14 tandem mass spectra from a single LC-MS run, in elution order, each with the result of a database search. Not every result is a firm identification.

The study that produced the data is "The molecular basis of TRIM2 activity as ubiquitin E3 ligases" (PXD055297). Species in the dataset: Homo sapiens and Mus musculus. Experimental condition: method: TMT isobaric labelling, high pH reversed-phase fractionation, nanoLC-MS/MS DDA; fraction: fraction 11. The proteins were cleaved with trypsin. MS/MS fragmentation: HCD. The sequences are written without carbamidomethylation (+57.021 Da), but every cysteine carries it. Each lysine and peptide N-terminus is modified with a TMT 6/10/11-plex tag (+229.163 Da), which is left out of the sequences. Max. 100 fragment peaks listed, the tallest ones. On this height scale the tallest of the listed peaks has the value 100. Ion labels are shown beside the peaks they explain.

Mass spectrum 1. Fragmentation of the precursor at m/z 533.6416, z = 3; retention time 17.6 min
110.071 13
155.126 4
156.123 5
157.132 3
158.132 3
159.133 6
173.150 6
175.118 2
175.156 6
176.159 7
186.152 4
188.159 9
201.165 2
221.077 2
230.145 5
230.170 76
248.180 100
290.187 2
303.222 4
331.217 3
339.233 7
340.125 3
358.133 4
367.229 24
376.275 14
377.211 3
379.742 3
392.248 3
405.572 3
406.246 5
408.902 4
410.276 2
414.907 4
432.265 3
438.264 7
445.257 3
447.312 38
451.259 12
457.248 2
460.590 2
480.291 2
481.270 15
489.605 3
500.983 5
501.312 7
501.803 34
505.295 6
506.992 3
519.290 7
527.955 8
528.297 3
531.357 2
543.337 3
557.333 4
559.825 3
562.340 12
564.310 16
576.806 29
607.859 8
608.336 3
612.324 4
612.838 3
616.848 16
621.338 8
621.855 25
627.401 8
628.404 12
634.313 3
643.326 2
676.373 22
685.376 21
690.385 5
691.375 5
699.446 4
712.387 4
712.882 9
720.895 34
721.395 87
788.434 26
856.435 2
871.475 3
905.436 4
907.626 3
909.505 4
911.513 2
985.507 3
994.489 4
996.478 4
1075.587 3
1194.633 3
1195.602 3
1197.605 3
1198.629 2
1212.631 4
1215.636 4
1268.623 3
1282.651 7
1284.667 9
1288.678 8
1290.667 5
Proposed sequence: none found

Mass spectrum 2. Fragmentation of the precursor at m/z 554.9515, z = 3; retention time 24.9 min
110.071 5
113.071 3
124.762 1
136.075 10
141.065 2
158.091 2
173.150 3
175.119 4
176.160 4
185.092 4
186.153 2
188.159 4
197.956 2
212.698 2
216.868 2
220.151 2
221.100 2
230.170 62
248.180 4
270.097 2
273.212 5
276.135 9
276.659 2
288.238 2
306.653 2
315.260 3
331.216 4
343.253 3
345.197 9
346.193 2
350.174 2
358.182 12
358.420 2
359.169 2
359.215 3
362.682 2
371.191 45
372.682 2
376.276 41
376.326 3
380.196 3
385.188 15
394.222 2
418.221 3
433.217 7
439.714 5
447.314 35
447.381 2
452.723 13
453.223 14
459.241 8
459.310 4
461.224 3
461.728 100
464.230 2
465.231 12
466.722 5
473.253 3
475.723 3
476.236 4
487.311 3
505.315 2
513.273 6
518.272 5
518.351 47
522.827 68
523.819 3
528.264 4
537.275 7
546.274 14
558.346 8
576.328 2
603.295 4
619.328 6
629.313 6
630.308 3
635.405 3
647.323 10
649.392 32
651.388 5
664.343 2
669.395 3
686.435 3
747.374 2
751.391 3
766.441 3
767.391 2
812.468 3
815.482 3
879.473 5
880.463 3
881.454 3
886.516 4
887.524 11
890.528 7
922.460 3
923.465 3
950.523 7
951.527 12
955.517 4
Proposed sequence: unassigned

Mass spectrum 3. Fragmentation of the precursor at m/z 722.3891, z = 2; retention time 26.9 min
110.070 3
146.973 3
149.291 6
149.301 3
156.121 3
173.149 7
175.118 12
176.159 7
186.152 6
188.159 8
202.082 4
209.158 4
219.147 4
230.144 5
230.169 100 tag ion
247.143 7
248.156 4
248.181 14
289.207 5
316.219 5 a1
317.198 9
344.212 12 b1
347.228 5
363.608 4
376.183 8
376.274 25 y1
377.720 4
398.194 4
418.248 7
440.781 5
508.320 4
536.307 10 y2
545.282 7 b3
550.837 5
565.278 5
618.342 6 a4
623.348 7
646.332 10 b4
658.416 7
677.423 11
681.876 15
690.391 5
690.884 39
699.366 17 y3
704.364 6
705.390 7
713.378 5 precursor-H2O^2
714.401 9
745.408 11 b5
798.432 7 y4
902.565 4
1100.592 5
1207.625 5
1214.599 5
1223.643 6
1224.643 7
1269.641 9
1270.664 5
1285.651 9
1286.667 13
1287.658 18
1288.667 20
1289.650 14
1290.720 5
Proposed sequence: NSNTVYCK - good

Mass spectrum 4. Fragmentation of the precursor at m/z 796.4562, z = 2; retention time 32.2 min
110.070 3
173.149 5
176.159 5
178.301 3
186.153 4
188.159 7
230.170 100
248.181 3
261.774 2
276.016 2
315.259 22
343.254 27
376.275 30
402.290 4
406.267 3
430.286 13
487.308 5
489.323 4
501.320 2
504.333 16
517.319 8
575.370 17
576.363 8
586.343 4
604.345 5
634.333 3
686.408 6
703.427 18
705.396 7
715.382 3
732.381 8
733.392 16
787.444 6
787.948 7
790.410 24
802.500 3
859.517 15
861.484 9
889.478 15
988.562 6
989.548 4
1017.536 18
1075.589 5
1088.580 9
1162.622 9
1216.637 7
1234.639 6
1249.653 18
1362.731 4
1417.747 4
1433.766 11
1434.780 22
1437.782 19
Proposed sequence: no reliable match

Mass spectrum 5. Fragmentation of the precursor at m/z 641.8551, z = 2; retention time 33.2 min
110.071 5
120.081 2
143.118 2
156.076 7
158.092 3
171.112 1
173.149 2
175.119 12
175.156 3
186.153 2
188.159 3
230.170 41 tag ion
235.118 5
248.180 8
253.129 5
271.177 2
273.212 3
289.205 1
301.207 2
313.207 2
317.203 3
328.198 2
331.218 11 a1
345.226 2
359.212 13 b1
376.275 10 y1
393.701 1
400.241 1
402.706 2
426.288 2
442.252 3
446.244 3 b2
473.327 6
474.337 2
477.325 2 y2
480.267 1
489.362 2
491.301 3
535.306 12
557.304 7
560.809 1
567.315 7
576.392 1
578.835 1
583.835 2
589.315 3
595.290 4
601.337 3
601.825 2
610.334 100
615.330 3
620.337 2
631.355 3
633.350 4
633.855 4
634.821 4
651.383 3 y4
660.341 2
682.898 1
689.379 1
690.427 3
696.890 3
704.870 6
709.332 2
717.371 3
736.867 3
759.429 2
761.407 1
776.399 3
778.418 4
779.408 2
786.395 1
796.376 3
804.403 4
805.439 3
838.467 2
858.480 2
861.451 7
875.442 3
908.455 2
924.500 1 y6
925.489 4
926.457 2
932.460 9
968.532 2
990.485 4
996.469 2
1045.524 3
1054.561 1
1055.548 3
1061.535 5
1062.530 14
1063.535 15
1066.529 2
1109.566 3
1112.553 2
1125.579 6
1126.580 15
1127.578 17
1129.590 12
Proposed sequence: ESWSSTK - tentative

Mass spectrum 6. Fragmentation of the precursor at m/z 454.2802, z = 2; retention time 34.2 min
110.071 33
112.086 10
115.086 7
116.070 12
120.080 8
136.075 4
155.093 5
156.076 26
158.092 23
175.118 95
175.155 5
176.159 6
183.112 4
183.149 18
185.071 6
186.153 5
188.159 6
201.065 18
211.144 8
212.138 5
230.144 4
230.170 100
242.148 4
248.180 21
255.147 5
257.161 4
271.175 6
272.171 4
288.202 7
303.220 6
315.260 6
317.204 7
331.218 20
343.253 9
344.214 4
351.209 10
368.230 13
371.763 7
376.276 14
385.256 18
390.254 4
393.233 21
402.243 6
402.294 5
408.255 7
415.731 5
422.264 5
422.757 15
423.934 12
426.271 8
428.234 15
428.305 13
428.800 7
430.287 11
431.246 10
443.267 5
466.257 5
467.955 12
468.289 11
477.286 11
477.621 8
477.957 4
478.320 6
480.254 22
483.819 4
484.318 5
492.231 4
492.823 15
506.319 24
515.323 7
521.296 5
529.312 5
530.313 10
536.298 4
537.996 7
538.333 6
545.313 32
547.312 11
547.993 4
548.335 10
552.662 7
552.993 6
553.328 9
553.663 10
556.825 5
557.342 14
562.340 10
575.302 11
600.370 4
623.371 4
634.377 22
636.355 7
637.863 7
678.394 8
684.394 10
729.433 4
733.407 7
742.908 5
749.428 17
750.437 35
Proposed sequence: none found

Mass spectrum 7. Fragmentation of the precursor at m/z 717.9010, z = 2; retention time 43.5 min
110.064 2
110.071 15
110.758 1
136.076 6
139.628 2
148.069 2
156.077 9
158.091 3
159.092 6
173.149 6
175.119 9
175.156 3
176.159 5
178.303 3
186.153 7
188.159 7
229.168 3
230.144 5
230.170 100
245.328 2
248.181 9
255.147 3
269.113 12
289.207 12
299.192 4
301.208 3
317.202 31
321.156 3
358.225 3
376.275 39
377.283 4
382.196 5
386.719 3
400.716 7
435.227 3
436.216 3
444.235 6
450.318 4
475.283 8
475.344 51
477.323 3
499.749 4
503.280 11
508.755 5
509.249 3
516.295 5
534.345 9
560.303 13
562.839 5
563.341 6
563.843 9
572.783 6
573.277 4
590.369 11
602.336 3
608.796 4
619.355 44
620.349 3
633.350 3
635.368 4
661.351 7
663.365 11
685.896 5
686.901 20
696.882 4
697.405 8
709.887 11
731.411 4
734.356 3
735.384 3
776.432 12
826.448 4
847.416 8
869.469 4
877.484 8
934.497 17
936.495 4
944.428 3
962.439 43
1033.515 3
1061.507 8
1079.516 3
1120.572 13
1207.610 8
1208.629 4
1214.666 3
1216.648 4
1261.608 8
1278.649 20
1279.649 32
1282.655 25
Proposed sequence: no peptide assigned

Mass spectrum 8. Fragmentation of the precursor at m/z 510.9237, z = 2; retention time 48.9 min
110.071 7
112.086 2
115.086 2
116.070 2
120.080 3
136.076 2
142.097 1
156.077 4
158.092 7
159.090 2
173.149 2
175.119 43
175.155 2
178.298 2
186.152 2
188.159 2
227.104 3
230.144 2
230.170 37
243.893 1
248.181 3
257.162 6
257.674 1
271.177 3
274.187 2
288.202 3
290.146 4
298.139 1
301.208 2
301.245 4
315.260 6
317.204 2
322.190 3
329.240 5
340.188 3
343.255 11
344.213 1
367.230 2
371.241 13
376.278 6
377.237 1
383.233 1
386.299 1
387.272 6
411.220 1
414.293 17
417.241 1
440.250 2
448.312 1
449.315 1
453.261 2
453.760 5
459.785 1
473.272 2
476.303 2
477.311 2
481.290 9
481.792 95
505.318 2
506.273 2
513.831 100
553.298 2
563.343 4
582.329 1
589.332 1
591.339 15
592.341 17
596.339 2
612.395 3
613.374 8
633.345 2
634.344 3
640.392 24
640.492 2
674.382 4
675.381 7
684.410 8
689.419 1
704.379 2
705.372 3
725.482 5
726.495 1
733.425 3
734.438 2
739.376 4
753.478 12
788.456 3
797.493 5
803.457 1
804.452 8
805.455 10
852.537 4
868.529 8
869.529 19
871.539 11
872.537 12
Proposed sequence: unassigned

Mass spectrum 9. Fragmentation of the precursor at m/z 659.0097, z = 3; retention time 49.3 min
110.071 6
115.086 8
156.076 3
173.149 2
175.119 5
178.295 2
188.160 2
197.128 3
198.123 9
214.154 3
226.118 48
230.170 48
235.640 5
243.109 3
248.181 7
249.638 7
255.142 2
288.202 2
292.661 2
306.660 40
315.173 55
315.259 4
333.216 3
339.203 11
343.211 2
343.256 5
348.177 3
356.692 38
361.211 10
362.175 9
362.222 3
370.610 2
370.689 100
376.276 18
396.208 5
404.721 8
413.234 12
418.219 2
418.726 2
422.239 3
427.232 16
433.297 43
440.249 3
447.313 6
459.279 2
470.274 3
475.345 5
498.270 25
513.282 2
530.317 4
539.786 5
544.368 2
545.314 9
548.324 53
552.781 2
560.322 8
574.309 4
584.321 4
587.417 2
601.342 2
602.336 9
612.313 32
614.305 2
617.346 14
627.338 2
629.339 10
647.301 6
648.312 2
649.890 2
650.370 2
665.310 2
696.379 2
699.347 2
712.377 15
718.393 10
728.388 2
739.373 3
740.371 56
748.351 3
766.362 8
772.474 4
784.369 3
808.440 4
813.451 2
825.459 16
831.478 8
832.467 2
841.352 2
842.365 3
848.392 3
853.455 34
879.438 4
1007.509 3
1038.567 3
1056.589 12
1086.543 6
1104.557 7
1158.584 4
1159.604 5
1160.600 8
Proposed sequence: no confident match

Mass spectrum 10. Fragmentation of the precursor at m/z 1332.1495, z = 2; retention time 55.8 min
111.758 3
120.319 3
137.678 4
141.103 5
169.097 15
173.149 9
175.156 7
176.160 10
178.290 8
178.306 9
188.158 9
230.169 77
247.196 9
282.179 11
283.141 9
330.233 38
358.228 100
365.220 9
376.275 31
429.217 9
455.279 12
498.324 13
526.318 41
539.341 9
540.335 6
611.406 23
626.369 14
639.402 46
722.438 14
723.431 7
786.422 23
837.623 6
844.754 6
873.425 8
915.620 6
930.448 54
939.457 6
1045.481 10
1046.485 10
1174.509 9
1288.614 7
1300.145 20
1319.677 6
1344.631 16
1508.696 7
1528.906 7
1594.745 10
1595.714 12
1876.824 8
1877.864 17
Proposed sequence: no reliable match
Seems to contain ions of: QPAIM[Oxidation]PGQSYGLEDGSCSYK/2 at m/z 1331.65, with 376.275: y1; 455.279: b2; 526.318: b3; 539.341: y2; 626.369: y3; 639.402: b4; 1045.481: y7; 1344.631: y10

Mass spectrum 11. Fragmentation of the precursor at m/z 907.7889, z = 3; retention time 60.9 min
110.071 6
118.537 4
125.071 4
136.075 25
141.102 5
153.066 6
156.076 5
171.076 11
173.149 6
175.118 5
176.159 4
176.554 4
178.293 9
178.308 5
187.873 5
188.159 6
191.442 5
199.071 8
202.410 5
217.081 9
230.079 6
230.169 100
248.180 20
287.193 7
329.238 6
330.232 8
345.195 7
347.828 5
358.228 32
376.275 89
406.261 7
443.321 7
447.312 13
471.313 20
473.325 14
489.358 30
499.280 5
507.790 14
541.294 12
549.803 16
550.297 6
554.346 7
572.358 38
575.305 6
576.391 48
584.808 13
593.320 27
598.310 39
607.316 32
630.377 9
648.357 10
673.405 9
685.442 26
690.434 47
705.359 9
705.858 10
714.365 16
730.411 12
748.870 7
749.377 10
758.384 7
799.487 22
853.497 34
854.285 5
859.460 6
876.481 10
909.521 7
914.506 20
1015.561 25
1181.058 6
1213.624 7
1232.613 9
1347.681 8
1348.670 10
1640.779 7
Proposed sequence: unassigned

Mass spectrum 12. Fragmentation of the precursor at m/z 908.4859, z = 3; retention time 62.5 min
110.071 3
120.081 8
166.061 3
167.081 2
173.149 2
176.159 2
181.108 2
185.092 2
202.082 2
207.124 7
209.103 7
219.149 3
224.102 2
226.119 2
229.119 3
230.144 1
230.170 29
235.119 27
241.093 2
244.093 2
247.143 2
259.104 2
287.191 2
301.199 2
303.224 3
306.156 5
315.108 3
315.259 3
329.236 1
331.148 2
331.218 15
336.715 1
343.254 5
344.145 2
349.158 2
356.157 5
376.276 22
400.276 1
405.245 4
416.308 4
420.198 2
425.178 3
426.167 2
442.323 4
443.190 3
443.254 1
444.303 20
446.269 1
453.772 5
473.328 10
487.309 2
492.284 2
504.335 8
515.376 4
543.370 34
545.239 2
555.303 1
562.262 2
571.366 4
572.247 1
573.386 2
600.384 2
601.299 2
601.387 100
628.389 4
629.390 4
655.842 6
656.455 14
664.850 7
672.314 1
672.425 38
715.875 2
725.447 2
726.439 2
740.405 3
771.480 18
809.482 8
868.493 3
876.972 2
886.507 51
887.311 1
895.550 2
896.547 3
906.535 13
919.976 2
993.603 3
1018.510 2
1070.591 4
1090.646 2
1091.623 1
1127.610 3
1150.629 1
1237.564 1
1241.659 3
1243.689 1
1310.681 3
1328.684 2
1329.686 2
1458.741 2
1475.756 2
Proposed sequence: unidentified

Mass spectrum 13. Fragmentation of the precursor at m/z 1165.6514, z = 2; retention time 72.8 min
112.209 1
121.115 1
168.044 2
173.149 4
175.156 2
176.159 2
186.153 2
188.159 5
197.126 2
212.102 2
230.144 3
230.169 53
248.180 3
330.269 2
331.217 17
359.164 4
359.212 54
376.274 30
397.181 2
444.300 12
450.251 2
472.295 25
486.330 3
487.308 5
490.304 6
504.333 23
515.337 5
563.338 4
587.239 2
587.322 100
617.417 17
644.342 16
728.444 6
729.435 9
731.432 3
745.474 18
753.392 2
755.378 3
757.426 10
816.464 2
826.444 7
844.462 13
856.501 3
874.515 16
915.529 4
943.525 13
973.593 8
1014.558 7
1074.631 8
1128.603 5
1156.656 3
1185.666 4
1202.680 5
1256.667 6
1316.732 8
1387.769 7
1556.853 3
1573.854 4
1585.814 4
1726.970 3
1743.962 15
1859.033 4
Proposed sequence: no peptide assigned

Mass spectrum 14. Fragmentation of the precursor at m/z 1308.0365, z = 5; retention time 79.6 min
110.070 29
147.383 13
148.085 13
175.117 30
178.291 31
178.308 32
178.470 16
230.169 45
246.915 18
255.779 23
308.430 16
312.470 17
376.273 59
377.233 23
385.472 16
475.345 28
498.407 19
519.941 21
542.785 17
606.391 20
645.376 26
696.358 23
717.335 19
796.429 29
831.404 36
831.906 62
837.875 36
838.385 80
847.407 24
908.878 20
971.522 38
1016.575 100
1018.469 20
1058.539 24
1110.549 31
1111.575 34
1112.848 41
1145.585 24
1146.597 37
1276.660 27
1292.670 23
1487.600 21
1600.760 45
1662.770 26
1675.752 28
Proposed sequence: unassigned